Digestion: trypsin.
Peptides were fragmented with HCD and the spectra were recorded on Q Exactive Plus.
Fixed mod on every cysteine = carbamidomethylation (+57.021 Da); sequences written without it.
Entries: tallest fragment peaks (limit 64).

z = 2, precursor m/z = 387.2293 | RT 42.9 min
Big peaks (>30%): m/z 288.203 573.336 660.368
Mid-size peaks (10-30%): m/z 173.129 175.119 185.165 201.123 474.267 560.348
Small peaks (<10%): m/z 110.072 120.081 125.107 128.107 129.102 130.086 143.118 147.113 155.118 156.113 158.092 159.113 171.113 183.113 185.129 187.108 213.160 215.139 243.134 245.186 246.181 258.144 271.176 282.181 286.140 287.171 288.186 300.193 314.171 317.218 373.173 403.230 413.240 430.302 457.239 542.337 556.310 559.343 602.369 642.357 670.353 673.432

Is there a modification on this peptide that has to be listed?
None.

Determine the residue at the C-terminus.
R (arginine).

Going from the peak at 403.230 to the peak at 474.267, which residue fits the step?
The gap comes to 71.037. The residue that fits is alanine (A), residue mass 71.037.

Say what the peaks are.
int VA-CO	143.118
y1-NH3	158.092
int SV-CO	159.113
int VA	171.113
a2	173.129
y1	175.119
b2-H2O	183.113
int SV	187.108
b2	201.123
int SVA	258.144
y2-NH3	271.176
b3-H2O	282.181
int VAD	286.140
y5²⁺	287.171
y2	288.203
b3	300.193
int SVAD	373.173
y3	403.230
y4-NH3	457.239
y4	474.267
y5-NH3	556.310
y5	573.336
y6-H2O	642.357
y6	660.368

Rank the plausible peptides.
LSVADIR
Confidence in the match: 0.99
Competing matches: none

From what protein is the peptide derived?
Glucose-6-phosphate 1-dehydrogenase (G6PD, A0A0B8RVW4), residues 75 to 81.

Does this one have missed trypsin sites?
Zero missed sites.